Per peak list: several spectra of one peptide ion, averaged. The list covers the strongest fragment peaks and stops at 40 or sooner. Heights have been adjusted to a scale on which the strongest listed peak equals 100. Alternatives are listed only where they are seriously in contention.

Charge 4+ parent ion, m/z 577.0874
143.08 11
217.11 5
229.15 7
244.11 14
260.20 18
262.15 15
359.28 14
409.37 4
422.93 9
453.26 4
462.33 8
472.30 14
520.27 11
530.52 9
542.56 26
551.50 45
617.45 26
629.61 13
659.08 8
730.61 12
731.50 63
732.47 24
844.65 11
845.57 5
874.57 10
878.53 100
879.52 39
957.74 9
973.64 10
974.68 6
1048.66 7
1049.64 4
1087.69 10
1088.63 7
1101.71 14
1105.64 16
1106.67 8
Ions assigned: 260.20: y2, 359.28: y3, 422.93: b8^2, 462.33: b4, 542.56: b11-H2O^2, 551.50: b11^2, 617.45: y5, 629.61: b13^2, 731.50: y6, 732.47: y6+i, 844.65: b8, 845.57: b8+i, 878.53: y7, 879.52: y7+i, 957.74: b9, 973.64: y8-H2O, 1048.66: y9, 1049.64: y9+i, 1087.69: y10-H2O, 1101.71: b11, 1105.64: y10, 1106.67: y10+i
Call: VKPHVLLGLSGVGGIFNEEVLK
Probability correct: 0.99
Other contenders: none
Formula: C107H177N27O29 | Calculated monoisotopic mass: 2304.3206 Da | Backbone bonds with an ion: 11 of 21

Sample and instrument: Sample species: Zea mays. Fragment ions were generated by HCD. Fragment masses are of low resolution, good to about 0.5 m/z.